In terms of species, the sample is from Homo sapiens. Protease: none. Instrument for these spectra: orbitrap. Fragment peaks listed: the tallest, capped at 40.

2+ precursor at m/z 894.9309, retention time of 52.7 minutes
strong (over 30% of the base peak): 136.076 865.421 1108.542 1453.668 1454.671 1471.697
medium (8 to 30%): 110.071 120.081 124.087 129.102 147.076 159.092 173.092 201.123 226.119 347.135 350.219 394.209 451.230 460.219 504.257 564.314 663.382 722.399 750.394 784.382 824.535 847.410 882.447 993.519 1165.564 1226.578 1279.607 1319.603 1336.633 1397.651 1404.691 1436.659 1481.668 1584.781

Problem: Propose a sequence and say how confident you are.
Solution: EAFRVFDKDGNGYISA [99%]

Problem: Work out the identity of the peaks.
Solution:
* 504.257 = b4
* 750.394 = b6 +VF
* 865.421 = b7 +D
* 993.519 = b8 +K
* 1108.542 = b9 +D
* 1165.564 = b10 +G
* 1279.607 = b11 +N
* 1336.633 = b12 +G
* 847.410 = b7-H2O
* 1319.603 = b12-NH3
* 173.092 = a2
* 722.399 = a6
* 201.123 = internal IS
* 120.081 = imm F
* 136.076 = imm Y

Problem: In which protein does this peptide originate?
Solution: Calmodulin-1 (CALM1, P0DP23), residues 88 to 103.

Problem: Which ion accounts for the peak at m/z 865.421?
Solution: The ion at m/z 865.421 is b7, corresponding to the first 7 residues (EAFRVFD), charge 1+.

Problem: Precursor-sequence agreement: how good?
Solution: Error in ppm: -0.3 (calculated m/z 894.9312).

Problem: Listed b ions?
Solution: b4, b6, b7, b8, b9, b10, b11 and b12.